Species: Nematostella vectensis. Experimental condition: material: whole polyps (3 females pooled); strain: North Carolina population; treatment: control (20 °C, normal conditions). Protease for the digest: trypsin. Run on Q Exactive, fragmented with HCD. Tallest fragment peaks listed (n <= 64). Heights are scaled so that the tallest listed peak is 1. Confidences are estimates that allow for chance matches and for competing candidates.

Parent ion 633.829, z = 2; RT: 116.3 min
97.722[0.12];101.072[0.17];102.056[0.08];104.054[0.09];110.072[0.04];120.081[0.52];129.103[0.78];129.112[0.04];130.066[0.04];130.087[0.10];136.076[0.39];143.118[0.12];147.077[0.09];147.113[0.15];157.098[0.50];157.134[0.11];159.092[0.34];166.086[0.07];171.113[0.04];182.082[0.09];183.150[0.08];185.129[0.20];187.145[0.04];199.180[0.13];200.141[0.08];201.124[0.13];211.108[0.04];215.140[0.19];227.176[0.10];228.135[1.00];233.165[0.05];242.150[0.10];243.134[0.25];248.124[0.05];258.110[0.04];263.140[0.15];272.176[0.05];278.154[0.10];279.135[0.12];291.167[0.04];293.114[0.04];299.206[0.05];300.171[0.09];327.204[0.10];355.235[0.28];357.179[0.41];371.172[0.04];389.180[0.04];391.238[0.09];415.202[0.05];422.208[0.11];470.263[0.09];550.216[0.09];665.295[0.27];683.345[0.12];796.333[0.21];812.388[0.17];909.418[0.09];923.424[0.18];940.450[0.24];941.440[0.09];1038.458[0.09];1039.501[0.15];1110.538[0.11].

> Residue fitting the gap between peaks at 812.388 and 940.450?
Subtraction gives 128.062, which matches the residue mass of glutamine (Q) (128.059).

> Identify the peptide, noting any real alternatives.
(carb)-IAVQEYEIMK
Estimated confidence: 0.85

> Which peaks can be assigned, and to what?
147.113 y1 | 278.154 y2 | 391.238 y3 | 683.345 y5 | 812.388 y6 | 940.450 y7 | 157.098 b1 | 228.135 b2 | 327.204 b3 | 130.087 y1-NH3 | 923.424 y7-NH3 | 129.103 a1 | 200.141 a2 | 299.206 a3 | 143.118 internal-AV-CO | 171.113 internal-AV | 215.140 internal-EI-CO | 243.134 internal-EI | 258.110 internal-QE | 293.114 internal-EY | 357.179 internal-VQE | 550.216 internal-QEYE | 101.072 imm. Q | 102.056 imm. E | 104.054 imm. M | 136.076 imm. Y

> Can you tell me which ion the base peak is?
For m/z 228.135, the assignment is b2: the first 2 residues (IA), charge 1+.